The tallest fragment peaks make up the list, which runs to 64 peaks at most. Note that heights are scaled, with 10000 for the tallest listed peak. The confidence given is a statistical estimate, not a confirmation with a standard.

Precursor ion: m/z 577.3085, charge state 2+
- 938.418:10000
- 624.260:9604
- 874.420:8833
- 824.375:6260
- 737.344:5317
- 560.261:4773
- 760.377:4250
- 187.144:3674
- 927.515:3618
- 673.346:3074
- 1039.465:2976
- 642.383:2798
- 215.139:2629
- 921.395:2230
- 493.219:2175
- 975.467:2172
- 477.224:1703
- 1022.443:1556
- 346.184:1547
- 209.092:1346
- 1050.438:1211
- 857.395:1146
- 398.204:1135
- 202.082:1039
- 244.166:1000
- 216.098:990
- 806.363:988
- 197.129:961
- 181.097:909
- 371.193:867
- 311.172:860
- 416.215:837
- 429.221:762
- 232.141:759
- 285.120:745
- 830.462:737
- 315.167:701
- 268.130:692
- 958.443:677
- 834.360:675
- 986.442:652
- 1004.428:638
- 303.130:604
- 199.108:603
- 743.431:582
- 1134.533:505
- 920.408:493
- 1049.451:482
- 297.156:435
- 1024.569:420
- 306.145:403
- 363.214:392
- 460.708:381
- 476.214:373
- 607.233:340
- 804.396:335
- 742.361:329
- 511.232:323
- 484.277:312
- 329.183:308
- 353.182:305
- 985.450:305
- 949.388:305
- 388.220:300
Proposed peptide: EPPSTPSTLPK (strong)
PTMs: none
Elemental formula: C51H84N12O18
Precursor mass error: -0.2 ppm
Protein: Eukaryotic translation initiation factor 3 subunit A (RPG1, P38249)
Order not shown by the fragments: P6-L9, P10-K11
Annotation:
- 938.418:10000 unassigned
- 624.260:9604 unassigned
- 874.420:8833 unassigned
- 824.375:6260 unassigned
- 737.344:5317 unassigned
- 560.261:4773 unassigned
- 760.377:4250 unassigned
- 187.144:3674 unassigned
- 927.515:3618 y9
- 673.346:3074 unassigned
- 1039.465:2976 unassigned
- 642.383:2798 y6
- 215.139:2629 unassigned
- 921.395:2230 unassigned
- 493.219:2175 unassigned
- 975.467:2172 unassigned
- 477.224:1703 unassigned
- 1022.443:1556 unassigned
- 346.184:1547 unassigned
- 209.092:1346 b2-H2O
- 1050.438:1211 unassigned
- 857.395:1146 unassigned
- 398.204:1135 unassigned
- 202.082:1039 unassigned
- 244.166:1000 y2
- 216.098:990 unassigned
- 806.363:988 unassigned
- 197.129:961 unassigned
- 181.097:909 unassigned
- 371.193:867 unassigned
- 311.172:860 unassigned
- 416.215:837 unassigned
- 429.221:762 unassigned
- 232.141:759 unassigned
- 285.120:745 unassigned
- 830.462:737 y8
- 315.167:701 unassigned
- 268.130:692 unassigned
- 958.443:677 unassigned
- 834.360:675 unassigned
- 986.442:652 unassigned
- 1004.428:638 unassigned
- 303.130:604 unassigned
- 199.108:603 a2
- 743.431:582 y7
- 1134.533:505 unassigned
- 920.408:493 unassigned
- 1049.451:482 unassigned
- 297.156:435 unassigned
- 1024.569:420 y10
- 306.145:403 b3-H2O
- 363.214:392 y7-H2O^2
- 460.708:381 unassigned
- 476.214:373 unassigned
- 607.233:340 unassigned
- 804.396:335 unassigned
- 742.361:329 unassigned
- 511.232:323 unassigned
- 484.277:312 unassigned
- 329.183:308 unassigned
- 353.182:305 unassigned
- 985.450:305 unassigned
- 949.388:305 unassigned
- 388.220:300 unassigned

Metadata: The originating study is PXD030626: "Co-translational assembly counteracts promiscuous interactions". Taxon: Saccharomyces cerevisiae. Conditions of this sample: material: affinity pull-down eluate. Enzyme: trypsin. Note that the instrument was Orbitrap Fusion Lumos. The software merged each recognised isotope cluster into one peak at charge 1.